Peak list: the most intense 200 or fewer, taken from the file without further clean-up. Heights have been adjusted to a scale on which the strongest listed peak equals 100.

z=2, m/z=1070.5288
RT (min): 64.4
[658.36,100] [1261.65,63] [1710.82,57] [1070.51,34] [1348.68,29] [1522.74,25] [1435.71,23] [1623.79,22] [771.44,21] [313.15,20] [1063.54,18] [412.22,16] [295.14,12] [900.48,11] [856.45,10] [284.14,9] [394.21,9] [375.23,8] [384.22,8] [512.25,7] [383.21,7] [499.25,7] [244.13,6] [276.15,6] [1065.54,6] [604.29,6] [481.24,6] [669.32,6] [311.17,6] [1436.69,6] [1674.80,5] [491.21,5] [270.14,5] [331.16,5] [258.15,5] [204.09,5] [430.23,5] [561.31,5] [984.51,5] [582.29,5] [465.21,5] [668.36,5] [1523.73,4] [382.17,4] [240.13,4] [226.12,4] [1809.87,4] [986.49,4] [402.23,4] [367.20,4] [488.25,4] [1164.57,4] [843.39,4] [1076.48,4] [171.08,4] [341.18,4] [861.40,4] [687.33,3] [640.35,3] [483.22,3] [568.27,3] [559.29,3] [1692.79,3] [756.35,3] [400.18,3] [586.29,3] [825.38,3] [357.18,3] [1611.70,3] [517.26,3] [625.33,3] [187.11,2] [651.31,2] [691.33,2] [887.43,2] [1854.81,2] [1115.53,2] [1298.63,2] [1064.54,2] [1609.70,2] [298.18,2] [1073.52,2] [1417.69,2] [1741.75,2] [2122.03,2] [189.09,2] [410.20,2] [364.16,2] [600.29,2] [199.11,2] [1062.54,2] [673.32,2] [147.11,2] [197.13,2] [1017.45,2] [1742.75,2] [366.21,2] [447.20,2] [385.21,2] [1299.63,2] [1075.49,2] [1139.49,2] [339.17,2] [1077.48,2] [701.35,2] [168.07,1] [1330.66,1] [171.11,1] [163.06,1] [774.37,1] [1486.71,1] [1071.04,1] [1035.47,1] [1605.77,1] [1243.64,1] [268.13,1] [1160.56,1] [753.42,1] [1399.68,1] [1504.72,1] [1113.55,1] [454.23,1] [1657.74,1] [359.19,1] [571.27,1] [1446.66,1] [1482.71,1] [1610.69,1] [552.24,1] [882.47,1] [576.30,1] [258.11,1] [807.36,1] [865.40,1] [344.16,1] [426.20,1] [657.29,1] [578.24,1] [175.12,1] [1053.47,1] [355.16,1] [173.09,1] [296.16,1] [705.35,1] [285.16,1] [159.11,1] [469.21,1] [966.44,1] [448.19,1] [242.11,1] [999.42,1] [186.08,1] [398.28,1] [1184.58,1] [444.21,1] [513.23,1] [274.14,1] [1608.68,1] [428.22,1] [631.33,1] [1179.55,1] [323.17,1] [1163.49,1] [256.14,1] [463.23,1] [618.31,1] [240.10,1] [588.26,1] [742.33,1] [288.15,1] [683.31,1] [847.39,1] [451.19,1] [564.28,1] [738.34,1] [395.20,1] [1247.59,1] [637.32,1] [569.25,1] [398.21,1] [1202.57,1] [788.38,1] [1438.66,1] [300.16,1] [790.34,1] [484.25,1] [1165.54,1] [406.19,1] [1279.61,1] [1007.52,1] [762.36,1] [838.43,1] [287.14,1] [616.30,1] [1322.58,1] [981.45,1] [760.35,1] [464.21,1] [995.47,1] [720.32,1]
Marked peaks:
147.11: y1
276.15: y2
375.23: y3
561.31: y4
658.36: y5
771.44: y6
900.48: y7
1063.54: y8
1261.65: y10
631.33: y10++
1348.68: y11
1435.71: y12
1522.74: y13
1623.79: y14
1710.82: y15
1809.87: y16
244.13: b3
331.16: b4
430.23: b5
517.26: b6
618.31: b7
1482.71: b15
258.15: y2-H2O
640.35: y5-H2O
753.42: y6-H2O
882.47: y7-H2O
1243.64: y10-H2O
1330.66: y11-H2O
1417.69: y12-H2O
1504.72: y13-H2O
1605.77: y14-H2O
1692.79: y15-H2O
847.39: y15-NH3++
226.12: b3-H2O
313.15: b4-H2O
412.22: b5-H2O
499.25: b6-H2O
600.29: b7-H2O
687.33: b8-H2O
774.37: b9-H2O
861.40: b10-H2O
402.23: a5
159.11: internal-SV-CO
171.08: internal-TS-H2O
171.11: internal-PT-CO
173.09: internal-AT
187.11: internal-SV
189.09: internal-TS
199.11: internal-PT
256.14: internal-PW-CO
270.14: internal-TSV-H2O
274.14: internal-SVS
284.14: internal-PW
288.15: internal-TSV
359.19: internal-ATSV
383.21: internal-PWV
406.19: internal-YEL
491.21: internal-PTYE
512.25: internal-PWVE
604.29: internal-PTYEL
701.35: internal-PTYELP
1064.54: y8 iso1
Interpretation: AATSVSTSSSPTYELPWVEK
Confidence in the match: 99%
Close rivals: none
Theoretical neutral mass: 2139.0372 Da
Bond coverage: 16 of 19
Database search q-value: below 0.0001
Source protein: AAA+ ATPase domain-containing protein (SMACR_03989, A0A8S8ZW07)
Residues: 19-38
Organism: Sordaria macrospora
Measured neutral mass: 2139.043 Da
Residues whose order the peaks leave open: A1-T3, P11-T12

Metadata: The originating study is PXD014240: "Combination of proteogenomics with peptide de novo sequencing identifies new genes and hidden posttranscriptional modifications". Material from Sordaria macrospora was analysed. Conditions of this sample: strain: R19027 (wild type); genotype: wild type; genome: PRJNA391581; material: mycelium; time: 7 days; medium: BMM liquid medium; method: trypsin digestion, pH 8. Protease: trypsin.